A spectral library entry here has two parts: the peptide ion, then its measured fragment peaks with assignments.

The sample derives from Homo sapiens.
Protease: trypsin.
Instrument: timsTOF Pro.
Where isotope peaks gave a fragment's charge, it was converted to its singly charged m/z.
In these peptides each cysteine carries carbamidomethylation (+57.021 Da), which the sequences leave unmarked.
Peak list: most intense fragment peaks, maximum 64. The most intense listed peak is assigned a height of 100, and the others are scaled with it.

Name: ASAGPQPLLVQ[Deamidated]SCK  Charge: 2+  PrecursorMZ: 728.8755
232.116	12	?
268.109	13	?
274.097	13	?
287.131	15	b4
328.161	11	?
332.192	14	?
334.180	13	?
385.188	14	?
394.170	24	y3
397.188	15	?
404.175	26	?
413.211	13	?
441.257	17	?
455.244	14	?
466.274	37	?
491.234	17	?
494.236	28	b6-H2O
505.324	20	?
507.754	17	?
508.240	20	?
517.266	17	?
522.273	15	?
523.223	31	y4
537.285	33	y9++
565.277	12	?
571.327	12	?
577.299	11	y10-NH3++
577.748	16	?
585.815	69	y10++
606.814	18	?
614.331	53	y11++
622.284	31	y5
632.820	12	?
637.345	14	?
666.821	17	?
706.441	18	?
722.387	25	b8
724.068	24	?
730.914	11	?
731.338	12	?
742.232	15	?
772.368	16	?
789.352	12	?
790.371	16	?
812.453	29	?
818.422	13	?
835.454	13	b9
848.458	29	y7
850.362	25	?
850.800	20	?
878.467	13	?
945.509	52	y8
954.414	13	?
973.936	16	?
1007.534	13	?
1014.431	17	?
1022.418	32	?
1034.228	13	?
1034.697	13	?
1056.557	16	y9-NH3
1109.481	13	?
1123.465	25	?
1385.706	19	y13
1456.753	100	precursor
Chance of being right: 0.99

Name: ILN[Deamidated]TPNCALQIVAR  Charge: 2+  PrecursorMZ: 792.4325
227.171	2	b2
246.154	3	y2
251.146	2	?
266.160	2	?
283.103	2	?
292.130	2	?
312.154	2	?
328.222	2	?
330.162	7	?
341.141	7	?
345.227	4	y3
354.139	4	?
357.143	2	?
359.154	4	?
398.224	3	?
415.253	5	a4
425.230	2	?
431.183	2	?
433.187	2	?
442.202	2	?
443.254	11	b4
449.208	3	?
458.307	5	y4
494.305	2	?
520.755	2	?
522.795	2	y9++
541.800	2	?
586.365	10	y5
589.791	3	?
606.347	2	?
612.833	4	y11-H2O++
617.308	2	?
644.351	3	?
654.353	3	b6
671.871	2	?
680.827	4	?
682.332	3	?
699.450	17	y6
726.818	2	?
729.878	2	?
770.428	6	?
770.482	10	y7
784.414	3	?
794.424	3	?
837.463	2	?
883.485	4	?
885.425	3	b8
930.522	14	y8
941.508	2	?
990.539	2	?
1029.193	2	?
1044.548	8	y9
1045.566	4	?
1082.606	8	?
1141.616	100	y10
1143.610	8	?
1192.526	4	?
1226.915	2	?
1242.668	31	y11
1322.681	3	?
1357.694	8	y12
1427.750	4	?
1583.851	12	precursor
1585.747	8	?
Chance of being right: 0.99

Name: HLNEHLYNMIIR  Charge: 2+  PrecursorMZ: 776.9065
223.154	5	a2
251.146	2	b2
304.130	2	?
333.154	2	?
346.132	4	?
348.179	2	?
365.186	4	?
384.260	4	y3-NH3
404.194	4	?
414.206	2	?
431.201	3	?
436.208	2	?
453.098	2	?
455.207	3	?
466.237	3	?
494.239	4	b4
515.303	2	y4-NH3
533.327	2	?
544.187	2	?
545.280	4	?
573.744	3	?
585.818	2	y9-H2O++
595.326	4	?
605.805	2	?
646.371	6	y5
648.364	2	?
651.371	3	?
677.316	2	?
691.989	3	?
699.352	3	?
709.879	3	?
710.369	3	?
716.373	2	?
737.852	2	?
742.413	3	?
755.420	3	?
756.896	3	?
769.352	2	?
780.388	2	?
782.663	3	?
809.424	13	y6
819.437	2	?
849.399	5	?
861.724	2	?
893.968	2	?
922.516	23	y7
924.459	3	?
952.440	2	?
970.492	4	?
1015.451	5	?
1023.462	2	?
1059.581	8	y8
1103.566	3	?
1154.496	2	?
1188.618	2	y9
1261.764	2	?
1265.620	2	b10
1302.669	11	y10
1303.672	21	?
1396.891	3	?
1518.793	4	?
1534.790	14	?
1552.809	100	precursor
1554.714	4	?
Chance of being right: 0.99